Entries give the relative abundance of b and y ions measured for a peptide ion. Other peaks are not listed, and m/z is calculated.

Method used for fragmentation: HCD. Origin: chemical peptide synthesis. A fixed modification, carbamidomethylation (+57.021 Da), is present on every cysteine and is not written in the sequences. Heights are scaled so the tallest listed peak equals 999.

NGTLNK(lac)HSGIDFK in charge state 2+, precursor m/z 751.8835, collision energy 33
147.113 476 y1
294.181 999 y2
409.208 246 y3
522.292 43 y4
559.285 76 y9²⁺
579.314 130 y5
615.828 110 y10²⁺
666.346 330 y6
666.351 330 y11²⁺
694.862 142 y12²⁺
803.405 412 y7
1003.521 184 y8
1117.564 251 y9
1230.648 70 y10

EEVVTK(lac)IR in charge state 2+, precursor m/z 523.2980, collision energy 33
175.119 603 y1
259.092 298 b2
288.203 160 y2
295.187 22 y4²⁺
344.721 30 y5²⁺
358.161 67 b3
488.319 193 y3
589.367 999 y4
688.435 663 y5
787.504 466 y6

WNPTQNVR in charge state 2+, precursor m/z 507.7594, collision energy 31
175.119 225 y1
274.187 22 y2
301.130 99 b2
357.698 268 y6²⁺
388.230 42 y3
516.289 57 y4
617.337 132 y5
714.389 999 y6
828.432 137 y7
840.400 38 b7

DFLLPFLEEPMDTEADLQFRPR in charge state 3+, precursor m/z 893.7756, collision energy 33
175.119 108 y1
263.103 999 b2
272.172 67 y2
376.187 445 b3
489.271 25 b4
616.823 229 y10²⁺
788.383 387 y13²⁺
816.484 198 y6
852.904 108 y14²⁺
917.425 115 y15²⁺
931.511 23 y7
973.967 158 y16²⁺
1002.548 29 y8
1047.502 157 y17²⁺
1096.028 934 y18²⁺
1152.570 78 y19²⁺
1232.638 129 y10
1575.758 41 y13

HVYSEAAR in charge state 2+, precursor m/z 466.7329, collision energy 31
175.119 289 y1
237.135 414 b2
246.156 50 y2
267.138 3 y5²⁺
317.193 60 y3
344.158 19 b6²⁺
400.198 25 b3
446.236 24 y4
533.268 111 y5
616.273 41 b5
696.331 999 y6
758.347 3 b7
795.400 360 y7

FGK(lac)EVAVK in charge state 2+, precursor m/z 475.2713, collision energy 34
147.113 556 y1
205.097 151 b2
246.181 170 y2
317.218 264 y3
373.226 45 y6²⁺
405.213 240 b3
416.287 181 y4
534.256 116 b4
545.329 354 y5
633.324 83 b5
704.361 57 b6
745.445 260 y6
802.467 999 y7

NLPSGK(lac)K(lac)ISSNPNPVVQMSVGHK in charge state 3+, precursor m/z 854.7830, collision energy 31
147.113 234 y1
228.134 662 b2
325.187 96 b3
341.193 384 y3
440.262 67 y4
443.234 97 y8²⁺
492.768 34 y9²⁺
527.294 270 y5
535.298 29 b9²⁺
541.295 613 y10²⁺
646.843 605 y12²⁺
658.334 180 y6
669.357 52 b6
684.362 26 b12²⁺
786.393 456 y7
790.896 113 y15²⁺
847.438 82 y16²⁺
869.473 111 b7
885.461 710 y8
982.557 230 b8
984.530 222 y9
1047.554 106 y18²⁺
1076.065 103 y19²⁺
1081.582 999 y10
1119.581 40 y20²⁺
1156.621 8 b10
1168.107 536 y21²⁺
1195.625 66 y11
1270.664 110 b11
1292.678 294 y12
1406.721 113 y13
1580.785 110 y15
1693.869 9 y16